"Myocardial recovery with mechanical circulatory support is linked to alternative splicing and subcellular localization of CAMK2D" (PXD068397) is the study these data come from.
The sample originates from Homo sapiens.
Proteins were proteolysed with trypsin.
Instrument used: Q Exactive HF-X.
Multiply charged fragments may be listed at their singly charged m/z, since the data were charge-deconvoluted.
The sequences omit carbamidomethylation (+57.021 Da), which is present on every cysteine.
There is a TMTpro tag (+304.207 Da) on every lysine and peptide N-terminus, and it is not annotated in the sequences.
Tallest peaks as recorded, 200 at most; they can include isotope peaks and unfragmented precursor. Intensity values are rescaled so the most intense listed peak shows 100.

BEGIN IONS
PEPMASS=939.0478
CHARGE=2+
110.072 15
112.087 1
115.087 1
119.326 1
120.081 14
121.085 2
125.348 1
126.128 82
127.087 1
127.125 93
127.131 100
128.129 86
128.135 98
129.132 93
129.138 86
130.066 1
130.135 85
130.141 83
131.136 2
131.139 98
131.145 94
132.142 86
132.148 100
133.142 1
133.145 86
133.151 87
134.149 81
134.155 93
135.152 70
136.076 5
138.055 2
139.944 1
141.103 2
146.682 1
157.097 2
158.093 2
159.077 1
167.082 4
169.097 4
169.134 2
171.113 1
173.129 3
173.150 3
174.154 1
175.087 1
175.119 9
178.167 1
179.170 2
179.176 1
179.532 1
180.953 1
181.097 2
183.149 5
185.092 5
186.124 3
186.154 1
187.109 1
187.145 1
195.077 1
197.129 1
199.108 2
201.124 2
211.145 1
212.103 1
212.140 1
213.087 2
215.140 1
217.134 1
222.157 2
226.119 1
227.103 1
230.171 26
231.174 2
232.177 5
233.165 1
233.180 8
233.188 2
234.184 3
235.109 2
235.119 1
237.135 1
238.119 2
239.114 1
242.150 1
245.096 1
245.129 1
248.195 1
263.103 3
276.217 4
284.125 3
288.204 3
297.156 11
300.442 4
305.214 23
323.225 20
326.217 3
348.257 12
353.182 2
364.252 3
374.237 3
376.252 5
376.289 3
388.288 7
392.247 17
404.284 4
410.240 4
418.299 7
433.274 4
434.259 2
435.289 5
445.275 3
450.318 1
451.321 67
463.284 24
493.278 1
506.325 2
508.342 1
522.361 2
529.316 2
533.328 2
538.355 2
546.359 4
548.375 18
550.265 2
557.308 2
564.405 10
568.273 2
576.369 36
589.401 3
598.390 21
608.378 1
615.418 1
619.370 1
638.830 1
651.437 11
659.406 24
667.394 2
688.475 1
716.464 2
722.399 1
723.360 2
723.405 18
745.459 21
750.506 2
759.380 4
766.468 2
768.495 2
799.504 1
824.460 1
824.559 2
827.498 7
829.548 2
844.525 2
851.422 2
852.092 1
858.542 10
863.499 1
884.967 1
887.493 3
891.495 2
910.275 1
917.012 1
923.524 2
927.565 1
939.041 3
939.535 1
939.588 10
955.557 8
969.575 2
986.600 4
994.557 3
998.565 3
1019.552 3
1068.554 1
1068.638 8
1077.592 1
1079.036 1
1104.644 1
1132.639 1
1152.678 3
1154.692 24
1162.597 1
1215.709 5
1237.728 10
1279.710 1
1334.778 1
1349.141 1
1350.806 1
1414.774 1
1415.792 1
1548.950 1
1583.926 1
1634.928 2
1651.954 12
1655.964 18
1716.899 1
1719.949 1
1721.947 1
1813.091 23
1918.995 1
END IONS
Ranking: {"SALM(+15.99)PAQLFFK": "very strong"}
PTMs: oxidation on M4
Formula: C76[13C]14H143N15[15N]4O21S
Error: +1.7 ppm
Share of listed intensity explained: 82%
Bond coverage: 9 of 10
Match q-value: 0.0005
Protein's organism: Homo sapiens
Observed mass: 1876.081 Da
Order not shown by the fragments: P5-A6
Fragment assignments:
120.08 F immonium
121.09 F immonium M+1
126.13 reporter ion
127.13 reporter ion
127.13 reporter ion
128.13 reporter ion
128.14 reporter ion
129.13 reporter ion
129.14 reporter ion
130.14 reporter ion
130.14 reporter ion
131.14 reporter ion
131.14 reporter ion
131.15 reporter ion
132.14 reporter ion
132.15 reporter ion
133.14 reporter ion
133.15 reporter ion
133.15 reporter ion
134.15 reporter ion
134.16 reporter ion
135.15 reporter ion
141.10 internal PA-CO
169.10 internal PA
242.15 internal QL
245.10 internal M(+15.99)P
297.16 internal PAQ
305.21 intact tag
364.25 a1
392.25 b1
410.24 internal PAQL
435.29 a2
445.28 b2-H2O
451.32 y1
463.28 b2
548.38 a3
557.31 internal PAQLF
576.37 b3
598.39 y2
659.41 b4-CH4SO
723.41 b4
745.46 y3
827.50 b6-CH4SO
858.54 y4
863.50 a6
891.50 b6
955.56 b7-CH4SO
969.58 y5-NH3
986.60 y5
1019.55 b7
1068.64 b8-CH4SO
1104.64 a8
1132.64 b8
1154.69 y7
1215.71 b9-CH4SO
1237.73 y8-CH4SO
1279.71 b9
1350.81 y9-CH4SO